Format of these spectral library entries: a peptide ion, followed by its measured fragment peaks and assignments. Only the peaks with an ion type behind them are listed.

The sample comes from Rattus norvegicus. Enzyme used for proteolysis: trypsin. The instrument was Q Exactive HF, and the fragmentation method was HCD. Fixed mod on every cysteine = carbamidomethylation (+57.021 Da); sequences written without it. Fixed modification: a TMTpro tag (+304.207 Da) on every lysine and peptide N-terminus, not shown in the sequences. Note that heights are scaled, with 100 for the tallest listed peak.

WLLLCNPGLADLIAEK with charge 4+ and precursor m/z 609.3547
159.092 9 immonium W
268.165 18 internal PGL
305.214 24 intact tag
339.202 7 internal PGLA
451.320 100 y1
454.229 42 internal PGLAD
463.298 15 a1
491.294 42 b1
562.351 13 y2-H2O
576.382 7 a2
580.362 40 y2
604.378 69 b2
651.399 47 y3
717.462 75 b3
830.546 30 b4
990.576 13 b5
991.582 14 b5 13C
1104.618 15 b6
Confidence in the match: high, 99%

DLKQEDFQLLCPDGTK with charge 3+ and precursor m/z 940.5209
120.081 6 immonium F
213.087 5 internal PD
276.135 4 internal FQ
305.215 26 intact tag
373.118 5 internal CPD
411.239 7 y5²⁺
420.242 34 b1
451.320 56 y1
482.249 4 y6-H2O²⁺
483.318 5 b3²⁺
533.326 7 b2
547.348 9 b4²⁺
552.368 13 y2
591.380 5 y3-H2O
609.390 76 y3
611.869 15 b5²⁺
660.378 4 b6-H2O²⁺
669.383 74 b6²⁺
706.406 5 y4-H2O
724.417 21 y4
742.917 34 b7²⁺
797.940 6 b8-H2O²⁺
803.460 7 y5-H2O
806.946 100 b8²⁺
821.470 78 y5
863.488 27 b9²⁺
920.030 5 b10²⁺
965.628 5 b3
981.501 23 y6
1094.586 8 y7
1337.761 5 b6
1612.889 4 b8
Confidence in the match: high, 99%